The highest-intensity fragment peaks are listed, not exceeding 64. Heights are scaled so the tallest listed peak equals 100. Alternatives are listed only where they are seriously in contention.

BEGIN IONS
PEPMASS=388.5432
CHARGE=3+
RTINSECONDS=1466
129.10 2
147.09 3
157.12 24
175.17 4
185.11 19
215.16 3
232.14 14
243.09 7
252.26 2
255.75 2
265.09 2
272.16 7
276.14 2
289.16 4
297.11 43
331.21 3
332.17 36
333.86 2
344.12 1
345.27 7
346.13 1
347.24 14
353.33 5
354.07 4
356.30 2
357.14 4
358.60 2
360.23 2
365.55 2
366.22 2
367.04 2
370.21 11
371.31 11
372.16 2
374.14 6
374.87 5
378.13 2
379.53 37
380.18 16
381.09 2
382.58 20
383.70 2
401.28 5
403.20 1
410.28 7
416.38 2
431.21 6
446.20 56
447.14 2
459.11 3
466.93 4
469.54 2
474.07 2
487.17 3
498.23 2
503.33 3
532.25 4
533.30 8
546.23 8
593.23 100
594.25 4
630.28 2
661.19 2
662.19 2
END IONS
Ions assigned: y1 +R (175.17) | y2 +G (232.14) | y3 +I (345.27) | y5 +SA (503.33) | y6^2 +Y (333.86) | b6^2 (331.21) | b7^2 +S (374.87) | b8^2 +A (410.28) | b9^2 +I (466.93) | y1-18 (157.12) | prec-18^3 (382.58)
Matches:
  KTNPGYSAIGR: 90%
Modifications: none | Molecular formula: C50H82N16O16 | Monoisotopic mass: 1162.6095 Da | Precursor mass error: -1.5 ppm | Cleavages seen: 6 of 10 | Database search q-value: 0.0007 | Precursor neutral mass: 1162.608 Da

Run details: The analysed material came from Escherichia coli. Experimental condition: method: C18 nanoLC, Orbitrap Fusion Lumos, positive mode, DDA CID. Proteins were digested with trypsin. Fragmentation method: CID. MS2 resolution: low (0.5 m/z tolerance).